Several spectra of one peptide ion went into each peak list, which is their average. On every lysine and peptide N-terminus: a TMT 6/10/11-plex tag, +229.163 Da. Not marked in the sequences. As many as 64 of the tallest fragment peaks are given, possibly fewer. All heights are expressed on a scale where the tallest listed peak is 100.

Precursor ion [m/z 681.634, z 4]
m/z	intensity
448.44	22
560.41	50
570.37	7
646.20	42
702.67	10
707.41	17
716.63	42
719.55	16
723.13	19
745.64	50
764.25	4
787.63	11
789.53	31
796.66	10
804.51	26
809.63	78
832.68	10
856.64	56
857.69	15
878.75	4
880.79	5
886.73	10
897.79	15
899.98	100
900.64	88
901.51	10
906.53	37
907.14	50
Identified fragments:
- y3 +LAK, 560.41
- y13 2+, 906.53
- b11 2+, 899.98
- b12 3+ +H, 646.20
- b10-H2O 2+, 809.63
Matches:
* KIPDFLDNSFYHNNLAK, strong, 90%
Modifications: only the fixed ones | Chemical formula: C118[13C]12H198N27[15N]3O33 | Share of listed intensity explained: 37% | Stretches of unproven order: K1-D4, F5-Y11, L15-K17

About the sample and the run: Derived from Zea mays. Fragmentation by CID. Fragment m/z values are accurate only to about 0.5.